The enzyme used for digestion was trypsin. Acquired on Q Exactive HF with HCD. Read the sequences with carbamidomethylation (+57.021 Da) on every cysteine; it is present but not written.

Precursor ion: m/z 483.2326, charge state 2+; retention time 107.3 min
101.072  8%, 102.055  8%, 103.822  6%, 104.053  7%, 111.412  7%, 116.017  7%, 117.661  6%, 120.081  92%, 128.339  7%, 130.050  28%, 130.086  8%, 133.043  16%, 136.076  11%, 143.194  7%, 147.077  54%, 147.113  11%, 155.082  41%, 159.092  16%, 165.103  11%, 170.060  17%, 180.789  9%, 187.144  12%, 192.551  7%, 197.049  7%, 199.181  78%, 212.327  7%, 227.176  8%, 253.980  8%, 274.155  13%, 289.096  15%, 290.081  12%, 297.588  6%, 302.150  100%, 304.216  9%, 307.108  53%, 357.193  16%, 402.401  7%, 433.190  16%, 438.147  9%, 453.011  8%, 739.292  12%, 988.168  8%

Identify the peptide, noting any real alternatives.
IIPGFMCQ
Estimated probability: 0.98

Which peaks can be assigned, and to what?
y1 147.08
y2 307.11
y3 438.15
y6 739.29
b2 227.18
y1-NH3 130.05
y2-H2O 289.10
y2-NH3 290.08
a2 199.18
int(PG) 155.08
int(PGF) 302.15
int(PGFM) 433.19
Q immonium 101.07
M immonium 104.05
F immonium 120.08
C(cam) immonium 133.04

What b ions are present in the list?
b2.

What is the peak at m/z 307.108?
m/z 307.108 is identified as y2, representing the last 2 residues (CQ), charge 1+.

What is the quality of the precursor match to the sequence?
Calculated m/z 483.2328 implies an error of -0.4 ppm.